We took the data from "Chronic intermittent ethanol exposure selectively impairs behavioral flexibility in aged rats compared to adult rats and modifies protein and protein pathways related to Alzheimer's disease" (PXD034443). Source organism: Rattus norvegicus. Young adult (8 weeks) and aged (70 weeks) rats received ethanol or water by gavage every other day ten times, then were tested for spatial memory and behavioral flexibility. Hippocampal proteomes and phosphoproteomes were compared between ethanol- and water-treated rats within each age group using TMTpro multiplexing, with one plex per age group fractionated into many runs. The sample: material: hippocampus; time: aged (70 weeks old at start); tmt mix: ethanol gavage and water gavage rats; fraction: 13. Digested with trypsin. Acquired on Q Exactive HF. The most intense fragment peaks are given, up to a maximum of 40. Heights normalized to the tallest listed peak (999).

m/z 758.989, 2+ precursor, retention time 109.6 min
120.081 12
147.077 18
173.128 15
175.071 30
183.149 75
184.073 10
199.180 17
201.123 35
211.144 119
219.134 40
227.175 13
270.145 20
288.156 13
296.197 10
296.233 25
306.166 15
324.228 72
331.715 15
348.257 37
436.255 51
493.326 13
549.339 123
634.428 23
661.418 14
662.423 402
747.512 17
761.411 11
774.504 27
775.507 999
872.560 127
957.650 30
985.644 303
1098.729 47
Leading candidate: (tmtpro)-MLILPLIISSL, probability 99%
Chemical formula: C66[13C]7H130N12[15N]2O17S | Monoisotopic mass: 1515.9635 Da | Intensity explained: 92% | Bonds covered: 9 of 10 | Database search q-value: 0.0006 | Precursor neutral mass: 1515.963 Da | Order taken from the database: S10-L11
Fragment annotation: {"147.077": "int(SS-CO)", "175.071": "int(SS)", "183.149": "int(LP-CO)", "199.180": "int(LI-CO)", "201.123": "y2-H2O", "211.144": "int(LP)", "219.134": "y2", "227.175": "int(LI)", "288.156": "y3-H2O", "306.166": "y3", "324.228": "int(ILP)", "436.255": "b1", "549.339": "b2", "634.428": "a3", "662.423": "b3", "747.512": "a4", "775.507": "b4", "872.560": "b5", "957.650": "a6", "985.644": "b6", "1098.729": "b7"}